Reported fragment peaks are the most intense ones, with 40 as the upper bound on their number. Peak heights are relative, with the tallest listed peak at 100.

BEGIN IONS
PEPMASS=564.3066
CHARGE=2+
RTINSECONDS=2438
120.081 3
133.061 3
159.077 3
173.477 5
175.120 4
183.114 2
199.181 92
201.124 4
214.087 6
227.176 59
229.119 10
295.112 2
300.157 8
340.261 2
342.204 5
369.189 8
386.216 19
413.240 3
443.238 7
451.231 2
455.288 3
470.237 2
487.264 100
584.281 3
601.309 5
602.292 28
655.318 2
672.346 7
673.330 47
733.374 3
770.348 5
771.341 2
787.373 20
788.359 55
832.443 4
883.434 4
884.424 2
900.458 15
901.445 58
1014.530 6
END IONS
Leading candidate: LLLDAN[Deamidated]TPNR
Probability: 0.99
PTMs: deamidation on N6 | Monoisotopic mass: 1126.5982 Da | Mass error: +0.4 ppm | Matched intensity: 85% | Cleavages seen: 8 of 9 | Source protein: Adenylyl-sulphate reductase, alpha subunit (aprA, Q72DT2) | Location: 196-205 | Protein's organism: Nitratidesulfovibrio vulgaris
Interpreted peaks:
m/z 175.120: y1
m/z 199.181: a2
m/z 201.124: internal LD-28
m/z 227.176: b2
m/z 229.119: internal LD
m/z 300.157: internal LDA
m/z 340.261: b3
m/z 342.204: internal LLD
m/z 369.189: y3-17
m/z 386.216: y3
m/z 413.240: internal LLDA
m/z 455.288: b4
m/z 470.237: y4-17
m/z 487.264: y4
m/z 584.281: y5-18
m/z 602.292: y5
m/z 655.318: y6-18
m/z 673.330: y6
m/z 770.348: y7-18
m/z 788.359: y7
m/z 883.434: y8-18
m/z 901.445: y8
m/z 1014.530: y9

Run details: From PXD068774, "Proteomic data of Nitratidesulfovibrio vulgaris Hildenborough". The biological material was derived from Nitratidesulfovibrio vulgaris str. Hildenborough. Protease used: trypsin. Setup: Orbitrap Fusion, HCD.